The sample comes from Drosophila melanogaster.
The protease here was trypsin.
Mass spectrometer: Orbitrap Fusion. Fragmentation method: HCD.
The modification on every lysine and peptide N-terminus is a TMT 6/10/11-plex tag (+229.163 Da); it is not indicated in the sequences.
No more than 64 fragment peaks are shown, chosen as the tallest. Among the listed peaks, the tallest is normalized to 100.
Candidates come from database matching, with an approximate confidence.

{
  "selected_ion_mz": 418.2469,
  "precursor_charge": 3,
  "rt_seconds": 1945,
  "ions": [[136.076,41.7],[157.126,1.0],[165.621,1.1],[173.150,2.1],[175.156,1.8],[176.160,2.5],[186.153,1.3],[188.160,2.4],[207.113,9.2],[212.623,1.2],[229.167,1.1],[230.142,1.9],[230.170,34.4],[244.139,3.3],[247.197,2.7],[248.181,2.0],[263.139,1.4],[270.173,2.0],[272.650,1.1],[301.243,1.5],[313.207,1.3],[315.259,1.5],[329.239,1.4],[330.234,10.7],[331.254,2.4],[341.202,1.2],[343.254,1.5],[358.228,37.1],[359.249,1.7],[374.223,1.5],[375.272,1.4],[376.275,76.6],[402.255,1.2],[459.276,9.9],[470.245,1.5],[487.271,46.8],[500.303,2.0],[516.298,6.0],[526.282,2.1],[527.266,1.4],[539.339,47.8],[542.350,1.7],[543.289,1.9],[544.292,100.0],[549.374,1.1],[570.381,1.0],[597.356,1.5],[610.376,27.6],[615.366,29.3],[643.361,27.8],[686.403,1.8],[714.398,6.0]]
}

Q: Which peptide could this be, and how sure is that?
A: QEGVAYK (prob. 0.99)

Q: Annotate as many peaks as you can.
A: 544.292 (b3); 376.275 (y1); 539.339 (y2); 487.271 (b2); 136.076 (immonium Y); 358.228 (b1); 230.170 (intact tag); 615.366 (a4); 643.361 (b4); 610.376 (y3); 330.234 (a1); 459.276 (a2); 714.398 (b5); 516.298 (a3); 526.282 (b3-H2O); 270.173 (y2++); 686.403 (a5); 359.249 (y1-NH3); 470.245 (b2-NH3); 527.266 (b3-NH3)

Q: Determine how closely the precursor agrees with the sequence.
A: By calculation the m/z is 418.2482, which means an error of -3.2 ppm.